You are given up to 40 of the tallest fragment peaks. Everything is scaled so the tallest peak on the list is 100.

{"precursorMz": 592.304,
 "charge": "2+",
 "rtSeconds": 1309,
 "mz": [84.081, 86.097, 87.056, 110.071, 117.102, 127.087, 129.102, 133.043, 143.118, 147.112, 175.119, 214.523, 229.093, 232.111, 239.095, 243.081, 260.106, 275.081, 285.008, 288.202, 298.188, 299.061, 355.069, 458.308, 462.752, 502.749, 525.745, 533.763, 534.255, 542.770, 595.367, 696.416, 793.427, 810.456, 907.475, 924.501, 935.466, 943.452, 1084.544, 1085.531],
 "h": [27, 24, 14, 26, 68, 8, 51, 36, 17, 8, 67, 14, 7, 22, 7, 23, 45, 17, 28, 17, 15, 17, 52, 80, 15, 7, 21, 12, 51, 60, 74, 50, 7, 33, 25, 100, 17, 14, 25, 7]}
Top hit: VC(+57.02)NNTHGLIR
Reliability: 0.99
Other contenders: n/a
Modified residues: carbamidomethylation on C2
Molecular formula: C48H82N18O15S
Theoretical neutral mass: 1182.5928 Da
Explained intensity: 66%
Bonds covered: 8 of 9
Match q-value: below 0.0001
Organism: Dreissena polymorpha
Ion assignments: 924.501 y8 | 458.308 y4 | 595.367 y5 | 175.119 y1 | 542.770 y9 2+ | 534.255 y9-NH3 2+ | 696.416 y6 | 260.106 b2 | 133.043 imm C(cam) | 810.456 y7 | 110.071 imm H | 907.475 y8-NH3 | 86.097 imm L/I | 232.111 a2 | 275.081 int. C(+57.02)N | 288.202 y2 | 462.752 y8 2+ | 298.188 y5 2+ | 87.056 imm N | 533.763 y9-H2O 2+ | 793.427 y7-NH3 | 229.093 int. NN

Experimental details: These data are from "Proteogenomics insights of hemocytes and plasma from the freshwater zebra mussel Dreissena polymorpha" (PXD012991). The sample comes from Dreissena polymorpha. The proteins underwent trypsin digestion. The spectra were recorded on Q Exactive.